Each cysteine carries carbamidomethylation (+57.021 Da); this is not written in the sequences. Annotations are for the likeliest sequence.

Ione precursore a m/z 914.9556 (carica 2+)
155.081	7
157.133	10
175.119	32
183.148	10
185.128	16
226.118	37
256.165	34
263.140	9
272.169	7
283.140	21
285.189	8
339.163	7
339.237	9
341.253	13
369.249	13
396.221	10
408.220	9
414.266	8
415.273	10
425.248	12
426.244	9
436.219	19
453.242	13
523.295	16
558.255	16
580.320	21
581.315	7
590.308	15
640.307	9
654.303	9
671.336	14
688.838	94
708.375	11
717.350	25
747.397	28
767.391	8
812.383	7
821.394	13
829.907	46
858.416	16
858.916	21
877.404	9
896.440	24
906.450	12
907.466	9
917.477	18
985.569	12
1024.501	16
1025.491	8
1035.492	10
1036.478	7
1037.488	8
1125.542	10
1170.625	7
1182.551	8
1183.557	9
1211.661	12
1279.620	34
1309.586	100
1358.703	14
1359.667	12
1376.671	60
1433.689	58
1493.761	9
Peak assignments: 155.081 = int(GP); 175.119 = y1; 226.118 = int(PQ); 272.169 = y2; 283.140 = int(GPQ); 396.221 = b4; 425.248 = a5; 426.244 = y4; 436.219 = b5-NH3; 453.242 = b5; 523.295 = y5; 580.320 = y6; 640.307 = y13++; 688.838 = y14++; 708.375 = y7; 717.350 = y15++; 821.394 = y17-NH3++; 829.907 = y17++; 858.416 = y18++; 858.916 = y18++ iso1; 896.440 = y9; 906.450 = prec-NH3++; 1024.501 = y10; 1125.542 = y11; 1182.551 = y12; 1183.557 = y12 iso1; 1279.620 = y13; 1359.667 = y14-NH3; 1376.671 = y14; 1433.689 = y15
Rank 1: LGPQGPPGTQGMQGPPGPR, 0.99
Formula: C78H125N25O24S | Monoisotopic mass: 1827.9050 Da | Mass error: -4.6 ppm | Backbone bonds with an ion: 15 of 18 | Protein match: pre-mRNA 3' end processing protein WDR33 (WDR33, Q9C0J8) | Organism: Homo sapiens

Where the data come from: Sample species: Homo sapiens. The sample: strain: K562; treatment: none (nuclear proteome); extract: nuclear extract, FASP digest; method: label-free, SAX fractionation; fraction: SAX pH 11. The spectra were recorded with HCD fragmentation.